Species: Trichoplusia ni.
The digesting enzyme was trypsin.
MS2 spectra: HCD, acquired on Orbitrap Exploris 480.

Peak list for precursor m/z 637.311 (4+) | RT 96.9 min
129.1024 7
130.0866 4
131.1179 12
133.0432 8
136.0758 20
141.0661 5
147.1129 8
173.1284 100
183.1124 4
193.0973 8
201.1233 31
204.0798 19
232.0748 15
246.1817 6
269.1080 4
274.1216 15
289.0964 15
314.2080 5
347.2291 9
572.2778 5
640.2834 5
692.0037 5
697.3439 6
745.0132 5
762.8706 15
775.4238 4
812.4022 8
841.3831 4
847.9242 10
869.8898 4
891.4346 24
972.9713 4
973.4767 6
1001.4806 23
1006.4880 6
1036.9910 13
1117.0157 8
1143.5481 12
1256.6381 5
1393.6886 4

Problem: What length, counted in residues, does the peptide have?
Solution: 23 amino acid residues.

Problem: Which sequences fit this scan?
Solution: SIIC[Carbamidomethyl]AGYSAVMHIHC[Carbamidomethyl]AAEEVTVK
Probability correct: 0.99

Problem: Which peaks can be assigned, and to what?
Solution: 129.1024 (y1-18), 130.0866 (y1-17), 133.0432 (immonium C(cam)), 136.0758 (immonium Y), 147.1129 (y1), 173.1284 (a2), 183.1124 (b2-18), 201.1233 (b2), 204.0798 (C[Carbamidomethyl]A-28 internal), 232.0748 (C[Carbamidomethyl]A internal), 246.1817 (y2), 269.1080 (MH internal), 274.1216 (IC[Carbamidomethyl] internal), 289.0964 (C[Carbamidomethyl]AG internal), 314.2080 (b3), 347.2291 (y3), 572.2778 (y10^2), 697.3439 (y12^2), 745.0132 (y20^3), 762.8706 (y13^2), 775.4238 (y7), 812.4022 (y14^2), 847.9242 (y15^2), 891.4346 (y16^2), 972.9713 (y17^2), 973.4767 (y17^2 isotope), 1001.4806 (y18^2), 1006.4880 (y9), 1036.9910 (y19^2), 1117.0157 (y20^2), 1143.5481 (y10), 1256.6381 (y11), 1393.6886 (y12)

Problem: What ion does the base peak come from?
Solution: m/z 173.1284 is a2: the first 2 residues (SI), charge 1+, minus CO.

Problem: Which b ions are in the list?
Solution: b2 and b3.

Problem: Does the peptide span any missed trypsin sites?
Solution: No, none.

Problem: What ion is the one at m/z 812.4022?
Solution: The m/z 812.4022 peak is y14^2, meaning the last 14 residues (VMHIHCAAEEVTVK), charge 2+.